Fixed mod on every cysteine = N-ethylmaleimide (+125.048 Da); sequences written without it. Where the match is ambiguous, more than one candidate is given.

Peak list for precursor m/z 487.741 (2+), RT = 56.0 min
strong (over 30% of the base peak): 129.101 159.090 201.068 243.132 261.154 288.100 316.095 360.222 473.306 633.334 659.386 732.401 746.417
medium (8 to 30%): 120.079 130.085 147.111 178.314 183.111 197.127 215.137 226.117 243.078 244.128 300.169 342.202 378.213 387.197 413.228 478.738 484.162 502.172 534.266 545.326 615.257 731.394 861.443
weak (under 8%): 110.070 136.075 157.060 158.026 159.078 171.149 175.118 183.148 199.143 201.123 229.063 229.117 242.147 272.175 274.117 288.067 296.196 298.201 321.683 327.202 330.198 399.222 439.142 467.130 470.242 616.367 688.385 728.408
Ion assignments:
659.386  y5
288.100  a2
473.306  y4
261.154  y2
159.090  Imm-W
201.068  a1
746.417  y6
360.222  y3
316.095  b2
129.101  y1-H2O
502.172  b3
484.162  b3-H2O
147.111  y1
244.128  y2-NH3
478.738  precursor-H2O²⁺
300.169  internal-WL
615.257  b4
130.085  y1-NH3
274.117  internal-SW
321.683  y5-NH3²⁺
330.198  y5²⁺
728.408  y6-H2O
272.175  internal-WL-CO
327.202  internal-LVN
Possible identities:
* CSWLVNK, 0.99
PTMs: only the fixed ones
Formula: C44H67N11O12S
Theoretical neutral mass: 973.4691 Da
Matched intensity: 60%

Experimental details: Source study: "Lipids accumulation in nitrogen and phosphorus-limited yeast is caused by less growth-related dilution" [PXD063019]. Species listed for the study: Yarrowia lipolytica and Rhodotorula toruloides. Conditions of this sample: strain: IFO0880; material: cells; method: label-free data-dependent acquisition, Orbitrap Fusion Lumos. The proteins had been digested by trypsin. Fragmentation: HCD.